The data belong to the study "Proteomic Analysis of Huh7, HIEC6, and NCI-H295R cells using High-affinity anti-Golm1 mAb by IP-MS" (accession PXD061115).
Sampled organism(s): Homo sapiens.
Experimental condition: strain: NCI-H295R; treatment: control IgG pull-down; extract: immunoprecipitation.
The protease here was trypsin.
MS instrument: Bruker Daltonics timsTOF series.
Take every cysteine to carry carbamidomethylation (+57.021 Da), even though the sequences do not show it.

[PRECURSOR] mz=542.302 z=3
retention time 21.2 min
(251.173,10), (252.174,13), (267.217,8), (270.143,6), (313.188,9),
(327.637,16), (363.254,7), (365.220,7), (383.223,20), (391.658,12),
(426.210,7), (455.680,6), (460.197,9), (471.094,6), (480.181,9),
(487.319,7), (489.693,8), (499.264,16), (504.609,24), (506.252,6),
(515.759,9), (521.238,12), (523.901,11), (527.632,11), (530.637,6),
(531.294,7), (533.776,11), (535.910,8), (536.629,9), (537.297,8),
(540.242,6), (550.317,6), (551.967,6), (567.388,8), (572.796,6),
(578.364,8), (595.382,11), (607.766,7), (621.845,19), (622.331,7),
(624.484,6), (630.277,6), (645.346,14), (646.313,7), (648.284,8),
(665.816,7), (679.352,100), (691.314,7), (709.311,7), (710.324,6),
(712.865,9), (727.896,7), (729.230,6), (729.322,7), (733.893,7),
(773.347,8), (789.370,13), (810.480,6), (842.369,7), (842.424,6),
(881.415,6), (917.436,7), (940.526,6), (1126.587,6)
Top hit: (+26.02)-LKDVLLQVDDERR
Chance of being right: 40%
Lower-ranked matches: none found
Neutral mass: 1623.884 Da
Peak labels: 251.173 -> b2-NH3, 365.220 -> b3-H2O, 383.223 -> b3, 515.759 -> y8 2+, 536.629 -> parent-NH3 3+, 578.364 -> b5-NH3, 595.382 -> b5, 621.845 -> y10 2+, 679.352 -> y11 2+, 789.370 -> y6, 917.436 -> y7, 1126.587 -> y9-NH3